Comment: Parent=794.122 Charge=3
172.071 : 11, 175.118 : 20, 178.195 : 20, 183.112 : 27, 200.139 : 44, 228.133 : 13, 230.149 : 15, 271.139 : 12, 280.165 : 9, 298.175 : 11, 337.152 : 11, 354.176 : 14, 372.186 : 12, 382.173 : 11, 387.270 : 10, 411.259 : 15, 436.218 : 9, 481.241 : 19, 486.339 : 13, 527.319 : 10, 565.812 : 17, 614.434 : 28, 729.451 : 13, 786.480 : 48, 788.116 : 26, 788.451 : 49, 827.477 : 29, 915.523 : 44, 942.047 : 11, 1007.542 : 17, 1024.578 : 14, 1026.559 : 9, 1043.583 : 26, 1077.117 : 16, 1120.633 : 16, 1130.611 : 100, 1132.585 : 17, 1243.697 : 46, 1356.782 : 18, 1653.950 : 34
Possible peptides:
1) QVGNVTKPTVIISQEGDKVVIR [0.99]
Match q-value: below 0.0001; Protein: Fatty acid-binding protein, brain (FABP7, O15540); Species: Homo sapiens; Measured neutral mass: 2379.344 Da; Stretches of unproven order: Q1-V2, G3-V5, T6-K7, P8-V10, V20-I21
Identified fragments:
- 1130.611: y10+
- 788.451: parent-NH3+++
- 786.480: y7+
- 1243.697: y11+
- 915.523: y8+
- 200.139: a2+
- 1653.950: y15+
- 827.477: y15++
- 614.434: y5+
- 1043.583: y9+
- 788.116: parent-H2O+++
- 175.118: y1+
- 481.241: b5-NH3+
- 1356.782: y12+
- 1007.542: b10-NH3+
- 565.812: y10++
- 1077.117: y20++
- 1120.633: b11-NH3+
- 411.259: int(PTVI)
- 230.149: int(TK)
- 1024.578: b10+
- 228.133: b2+
- 486.339: y4+
- 729.451: y6+
- 372.186: int(GNVT)
- 271.139: int(VGN)
- 298.175: int(PTV)
- 172.071: int(GN)
- 942.047: y17++
- 382.173: b4-NH3+
- 387.270: y3+
- 1026.559: y9-NH3+
- 280.165: int(PTV-H2O)

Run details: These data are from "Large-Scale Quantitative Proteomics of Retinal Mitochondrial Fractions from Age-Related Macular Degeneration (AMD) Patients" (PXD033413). The sample was taken from Homo sapiens. Conditions of this sample: material: retinal pigment epithelium, organelle-enriched fraction; clinical group: early AMD (Minnesota Grading System stage 2). The sample was digested using trypsin. Acquisition was done on Orbitrap Fusion Lumos.